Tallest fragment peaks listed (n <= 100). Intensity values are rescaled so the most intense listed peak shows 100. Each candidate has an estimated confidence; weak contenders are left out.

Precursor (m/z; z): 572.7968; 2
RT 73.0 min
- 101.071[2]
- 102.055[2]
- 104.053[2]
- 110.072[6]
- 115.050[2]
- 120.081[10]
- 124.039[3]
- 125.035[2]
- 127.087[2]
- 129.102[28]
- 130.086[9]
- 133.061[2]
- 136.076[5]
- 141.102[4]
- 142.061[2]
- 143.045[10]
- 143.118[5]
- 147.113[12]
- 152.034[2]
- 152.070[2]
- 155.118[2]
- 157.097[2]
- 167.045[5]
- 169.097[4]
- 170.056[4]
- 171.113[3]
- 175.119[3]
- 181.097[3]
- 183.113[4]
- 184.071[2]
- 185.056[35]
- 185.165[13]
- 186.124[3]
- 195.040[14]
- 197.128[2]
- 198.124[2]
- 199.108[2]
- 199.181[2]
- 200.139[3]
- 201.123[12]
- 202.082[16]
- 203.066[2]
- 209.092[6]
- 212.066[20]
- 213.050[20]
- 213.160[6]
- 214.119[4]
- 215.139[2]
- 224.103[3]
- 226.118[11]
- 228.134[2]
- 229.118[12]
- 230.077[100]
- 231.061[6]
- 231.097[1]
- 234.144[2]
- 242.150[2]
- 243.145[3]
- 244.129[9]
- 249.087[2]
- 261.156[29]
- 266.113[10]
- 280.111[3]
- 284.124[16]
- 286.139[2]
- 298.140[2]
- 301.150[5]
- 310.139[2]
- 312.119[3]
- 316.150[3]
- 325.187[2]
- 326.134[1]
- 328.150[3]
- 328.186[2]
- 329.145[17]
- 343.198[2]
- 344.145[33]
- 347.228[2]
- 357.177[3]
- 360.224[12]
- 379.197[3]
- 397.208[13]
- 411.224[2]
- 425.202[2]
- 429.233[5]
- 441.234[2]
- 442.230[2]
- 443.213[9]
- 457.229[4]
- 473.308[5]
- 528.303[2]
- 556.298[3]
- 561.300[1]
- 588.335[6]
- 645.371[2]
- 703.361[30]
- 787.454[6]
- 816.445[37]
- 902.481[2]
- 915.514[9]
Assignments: y1+ +K 147.113, y2+ +N 261.156, y3+ +V 360.224, y4+ +I 473.308, y5+ +D 588.335, y6+ +D 703.361, y7+ +I 816.445, y8+ +V 915.514, b2+ +DN 230.077, b3+ +V 329.145, b4+ +I 442.230, y1-H2O+ 129.102, y1-NH3+ 130.086, y2-H2O+ 243.145, y2-NH3+ 244.129, y3-NH3+ 343.198, b2-H2O+ 212.066, b2-NH3+ 213.050, b3-NH3+ 312.119, b4-NH3+ 425.202, a2+ 202.082, a3+ 301.150, VI-CO internal 185.165, NV-CO internal 186.124, ID-CO internal 201.123, DD-CO internal 203.066, VI internal 213.160, NV internal 214.119, ID internal 229.118, DD internal 231.061, VID internal 328.186, IDD internal 344.145, VIDD internal 443.213, IDDI internal 457.229
Suggested sequence: DNVIDDIVNK
Reliability: 0.99
Other candidates: none found
Theoretical neutral mass: 1143.5772 Da; Precursor mass error: +1.6 ppm; Intensity explained: 64%; Backbone bonds with an ion: 8 of 9; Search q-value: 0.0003; From protein: Bm7540 (Bm1_35060, A0A0H5SLJ5); Residues the ladder does not order: D1-N2

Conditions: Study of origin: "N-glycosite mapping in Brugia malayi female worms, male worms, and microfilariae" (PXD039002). The sample was sourced from Brugia malayi. The sample: material: microfilariae; time: microfilariae; treatment: PNGase F deglycosylation in 18O water; extract: total tryptic peptides (no enrichment). Protease: trypsin. Data were collected with HCD fragmentation on Q Exactive.